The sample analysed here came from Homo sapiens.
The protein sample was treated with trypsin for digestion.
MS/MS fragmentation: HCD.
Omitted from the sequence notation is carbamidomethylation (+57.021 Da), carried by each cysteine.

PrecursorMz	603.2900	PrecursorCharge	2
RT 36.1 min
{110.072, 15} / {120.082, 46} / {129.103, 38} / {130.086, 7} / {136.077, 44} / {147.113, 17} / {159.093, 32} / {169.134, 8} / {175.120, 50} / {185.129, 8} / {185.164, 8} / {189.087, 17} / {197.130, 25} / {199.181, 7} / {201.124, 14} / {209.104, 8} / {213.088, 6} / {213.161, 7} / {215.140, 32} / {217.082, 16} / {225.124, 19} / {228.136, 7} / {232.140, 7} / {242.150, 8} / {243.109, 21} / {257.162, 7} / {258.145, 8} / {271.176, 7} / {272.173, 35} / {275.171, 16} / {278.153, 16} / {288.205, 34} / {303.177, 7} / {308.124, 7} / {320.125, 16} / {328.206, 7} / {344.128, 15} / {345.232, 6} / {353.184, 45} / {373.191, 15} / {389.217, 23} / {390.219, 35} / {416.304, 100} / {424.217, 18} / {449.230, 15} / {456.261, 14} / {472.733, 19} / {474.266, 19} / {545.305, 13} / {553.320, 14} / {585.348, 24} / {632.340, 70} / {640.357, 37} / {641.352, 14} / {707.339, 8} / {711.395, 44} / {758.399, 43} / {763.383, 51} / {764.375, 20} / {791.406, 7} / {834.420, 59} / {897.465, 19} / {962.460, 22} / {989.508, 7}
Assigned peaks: 175.120 = y1 | 288.205 = y2 | 545.305 = y4 | 632.340 = y5 | 763.383 = y6 | 834.420 = y7 | 271.176 = y2-NH3 | 373.191 = y6-H2O++ | 472.733 = y8-H2O++ | 225.124 = b2-H2O | 353.184 = b3-H2O | 215.140 = a2
What it could be: {"ELQAMSEQLR as its M+1 isotope": 0.90}
Cleavages seen: 6 of 9
Protein: Ran-binding protein 9 (RANBP9, Q96S59)
Neutral mass: 1204.565 Da (M+1 peak)
Residues the ladder does not order: E1-Q3, E7-Q8